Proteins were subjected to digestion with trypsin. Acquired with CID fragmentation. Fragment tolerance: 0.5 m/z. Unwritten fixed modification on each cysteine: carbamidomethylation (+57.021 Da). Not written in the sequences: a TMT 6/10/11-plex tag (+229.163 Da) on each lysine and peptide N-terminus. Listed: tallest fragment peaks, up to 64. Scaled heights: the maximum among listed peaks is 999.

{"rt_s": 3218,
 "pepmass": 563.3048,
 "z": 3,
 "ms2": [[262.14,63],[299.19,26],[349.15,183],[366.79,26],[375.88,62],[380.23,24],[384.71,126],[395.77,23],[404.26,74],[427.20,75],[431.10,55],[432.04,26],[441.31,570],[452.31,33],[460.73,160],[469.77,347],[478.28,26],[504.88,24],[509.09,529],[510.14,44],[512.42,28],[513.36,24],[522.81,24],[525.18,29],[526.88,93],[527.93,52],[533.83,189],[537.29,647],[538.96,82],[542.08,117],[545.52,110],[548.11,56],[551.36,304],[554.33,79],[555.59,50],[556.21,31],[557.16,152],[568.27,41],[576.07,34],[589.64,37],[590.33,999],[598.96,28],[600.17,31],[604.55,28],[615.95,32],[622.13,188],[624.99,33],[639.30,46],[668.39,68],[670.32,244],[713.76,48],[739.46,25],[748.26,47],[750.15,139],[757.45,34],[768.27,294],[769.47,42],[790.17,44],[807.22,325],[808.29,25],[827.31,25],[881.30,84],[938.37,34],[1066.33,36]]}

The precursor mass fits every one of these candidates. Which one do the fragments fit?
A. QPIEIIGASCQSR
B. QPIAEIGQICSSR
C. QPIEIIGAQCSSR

The peptide is QPIAEIGQICSSR (B). Matched b and y fragment ions: 2 for A, 16 for B and 4 for C.

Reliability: 0.99
Fragment assignments: 262.14 y2, 349.15 y3, 509.09 y4, 622.13 y5, 750.15 y6, 807.22 y7, 568.27 b3, 639.30 b4, 768.27 b5, 384.71 b5^2+, 881.30 b6, 441.31 b6^2+, 938.37 b7, 469.77 b7^2+, 533.83 b8^2+, 590.33 b9^2+, 670.32 b10^2+, 713.76 b11^2+, 427.20 a2, 460.73 y8^2+ or b7-H2O^2+, 557.16 precursor-H2O^3+, 510.14 y4 13C, 808.29 y7 13C